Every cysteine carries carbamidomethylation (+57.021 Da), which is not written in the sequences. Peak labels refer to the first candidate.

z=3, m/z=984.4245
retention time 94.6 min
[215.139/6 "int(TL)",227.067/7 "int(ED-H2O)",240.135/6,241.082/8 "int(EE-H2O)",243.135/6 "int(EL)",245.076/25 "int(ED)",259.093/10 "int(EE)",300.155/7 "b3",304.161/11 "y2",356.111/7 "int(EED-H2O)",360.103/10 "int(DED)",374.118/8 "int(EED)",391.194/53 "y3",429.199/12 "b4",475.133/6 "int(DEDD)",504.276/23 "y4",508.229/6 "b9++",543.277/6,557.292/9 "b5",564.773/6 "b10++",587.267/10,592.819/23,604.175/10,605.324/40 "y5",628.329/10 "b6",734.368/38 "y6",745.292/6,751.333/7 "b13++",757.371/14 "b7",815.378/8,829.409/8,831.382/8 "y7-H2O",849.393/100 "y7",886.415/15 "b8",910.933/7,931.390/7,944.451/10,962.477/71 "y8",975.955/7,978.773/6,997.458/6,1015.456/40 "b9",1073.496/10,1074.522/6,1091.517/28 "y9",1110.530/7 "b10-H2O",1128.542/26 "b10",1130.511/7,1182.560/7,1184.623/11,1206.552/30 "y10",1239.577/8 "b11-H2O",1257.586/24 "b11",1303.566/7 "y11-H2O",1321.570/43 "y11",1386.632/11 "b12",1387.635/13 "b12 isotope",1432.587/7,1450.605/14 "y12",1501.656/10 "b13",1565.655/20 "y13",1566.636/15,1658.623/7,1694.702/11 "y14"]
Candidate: AEVEKAEEELEEDEDDELDETLSER
Confidence: 0.99
Precursor mass error: -2.0 ppm
Share of listed intensity explained: 81%
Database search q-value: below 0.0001
Measured neutral mass: 2950.252 Da
Order taken from the database: A1-V3, E24-R25

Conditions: Organism(s): Cricetulus griseus. Sample conditions: strain: CHO-K1 (monoclonal antibody producing); material: cells; medium: SFM-II; treatment: 37 °C (no shift). The enzyme used for digestion was trypsin. Mass spectrometer: Orbitrap Eclipse. Fragmentation method: HCD.